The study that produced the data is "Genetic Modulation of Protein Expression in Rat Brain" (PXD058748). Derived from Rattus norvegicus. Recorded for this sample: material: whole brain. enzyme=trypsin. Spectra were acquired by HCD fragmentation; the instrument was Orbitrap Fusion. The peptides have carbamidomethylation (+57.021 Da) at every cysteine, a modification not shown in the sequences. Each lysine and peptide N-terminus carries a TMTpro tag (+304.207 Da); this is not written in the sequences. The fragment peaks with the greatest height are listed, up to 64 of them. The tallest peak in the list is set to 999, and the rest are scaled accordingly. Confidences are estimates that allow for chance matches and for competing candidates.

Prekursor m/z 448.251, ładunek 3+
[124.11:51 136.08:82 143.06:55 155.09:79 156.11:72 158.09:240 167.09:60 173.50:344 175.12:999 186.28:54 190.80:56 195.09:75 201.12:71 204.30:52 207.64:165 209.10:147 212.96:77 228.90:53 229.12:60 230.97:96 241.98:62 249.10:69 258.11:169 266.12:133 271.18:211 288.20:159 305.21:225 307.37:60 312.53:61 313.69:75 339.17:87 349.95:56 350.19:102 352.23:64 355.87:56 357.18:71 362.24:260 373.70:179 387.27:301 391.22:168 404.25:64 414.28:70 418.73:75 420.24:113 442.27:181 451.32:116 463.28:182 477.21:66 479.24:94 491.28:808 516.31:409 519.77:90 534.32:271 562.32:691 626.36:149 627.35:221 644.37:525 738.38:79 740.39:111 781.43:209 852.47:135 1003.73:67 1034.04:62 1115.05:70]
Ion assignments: 175.12 y1; 288.20 y2; 387.27 y3; 516.31 y4; 644.37 y5; 781.43 y6; 391.22 y6^2; 852.47 y7; 362.24 b1; 491.28 b2; 562.32 b3; 350.19 b4^2; 158.09 y1-NH3; 271.18 y2-NH3; 626.36 y5-H2O; 627.35 y5-NH3; 313.69 y5-H2O^2; 463.28 a2; 534.32 a3; 201.12 internal-EV-CO; 209.10 internal-AH; 229.12 internal-EV; 258.11 internal-QE; 266.12 internal-HQ; 339.17 internal-QEV-H2O; 357.18 internal-QEV; 305.21 whole tag
Best candidate: GEAHQEVLR [99%]
Modifications: only the fixed ones
Elemental formula: C51[13C]7H96N16[15N]2O18
Calculated monoisotopic mass: 1341.7326 Da
Bond coverage: 8 of 8
Source protein: Palmitoyltransferase ZDHHC2 (Zdhhc2, Q9JKR5)
Position in protein: 100-108
Measured neutral mass: 1341.731 Da